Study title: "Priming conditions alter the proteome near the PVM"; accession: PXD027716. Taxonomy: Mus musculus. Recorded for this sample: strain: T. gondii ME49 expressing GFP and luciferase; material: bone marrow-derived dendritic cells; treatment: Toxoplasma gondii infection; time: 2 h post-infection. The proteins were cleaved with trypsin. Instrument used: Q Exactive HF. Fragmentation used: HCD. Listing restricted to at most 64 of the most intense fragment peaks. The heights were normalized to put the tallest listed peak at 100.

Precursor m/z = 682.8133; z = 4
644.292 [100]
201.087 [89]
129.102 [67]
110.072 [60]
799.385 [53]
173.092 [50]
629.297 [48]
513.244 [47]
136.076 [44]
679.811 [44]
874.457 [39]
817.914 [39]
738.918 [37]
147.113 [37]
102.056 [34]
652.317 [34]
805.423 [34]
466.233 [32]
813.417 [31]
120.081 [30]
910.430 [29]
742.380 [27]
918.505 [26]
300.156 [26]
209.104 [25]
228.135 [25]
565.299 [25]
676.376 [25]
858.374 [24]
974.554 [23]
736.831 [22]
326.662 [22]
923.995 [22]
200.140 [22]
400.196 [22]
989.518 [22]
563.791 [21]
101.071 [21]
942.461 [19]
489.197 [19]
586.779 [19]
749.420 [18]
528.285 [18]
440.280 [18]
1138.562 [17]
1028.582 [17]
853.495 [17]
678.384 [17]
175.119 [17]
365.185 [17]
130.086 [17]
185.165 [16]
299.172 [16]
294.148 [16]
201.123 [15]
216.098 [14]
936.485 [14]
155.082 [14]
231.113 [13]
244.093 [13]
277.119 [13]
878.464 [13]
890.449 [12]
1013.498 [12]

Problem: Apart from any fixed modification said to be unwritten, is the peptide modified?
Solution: Yes. What should be reported: oxidation on M23.

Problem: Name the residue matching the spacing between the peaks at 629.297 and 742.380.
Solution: The separation is 113.083, consistent with leucine or isoleucine (L/I) at residue mass 113.084.

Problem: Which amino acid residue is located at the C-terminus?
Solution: It is lysine (K).

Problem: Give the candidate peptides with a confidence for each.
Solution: RGSVHDFPEFDANQDAEALYTAM(ox)K
Conf.: very high, 99%

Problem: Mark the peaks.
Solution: 101.071 = imm(Q), 102.056 = imm(E), 110.072 = imm(H), 120.081 = imm(F), 129.102 = y(1)-H2O, 130.086 = y(1)-NH3, 136.076 = imm(Y), 147.113 = y(1), 155.082 = internal TA-H2O, 173.092 = internal TA, 201.087 = internal AE, 216.098 = internal QD-CO, 244.093 = internal QD, 277.119 = y(2)-NH3, 294.148 = y(2), 326.662 = b(6)++, 365.185 = y(3), 400.196 = b(7)++, 466.233 = y(4), 489.197 = internal DFPE, 513.244 = b(9)++, 565.299 = y(5)-CH4SO, 586.779 = b(10)++, 629.297 = y(5), 644.292 = b(11)++, 652.317 = b(6), 678.384 = y(6)-CH4SO, 679.811 = b(12)++, 736.831 = b(13)++, 742.380 = y(6), 749.420 = y(7)-CH4SO, 799.385 = b(7), 813.417 = y(7), 858.374 = b(15)++, 878.464 = y(8)-CH4SO, 942.461 = y(8), 1013.498 = y(9)

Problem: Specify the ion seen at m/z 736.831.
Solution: m/z: 736.831 | Ion: b(13)++ | Description: the first 13 residues (RGSVHDFPEFDAN), charge 2+

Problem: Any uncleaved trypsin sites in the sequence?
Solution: Yes, 1; the enzyme did not cut after R1.

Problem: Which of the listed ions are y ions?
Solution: y1, y2, y3, y4, y5, y6, y7, y8 and y9.

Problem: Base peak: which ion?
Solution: m/z 644.292 = b(11)++; the first 11 residues (RGSVHDFPEFD), charge 2+.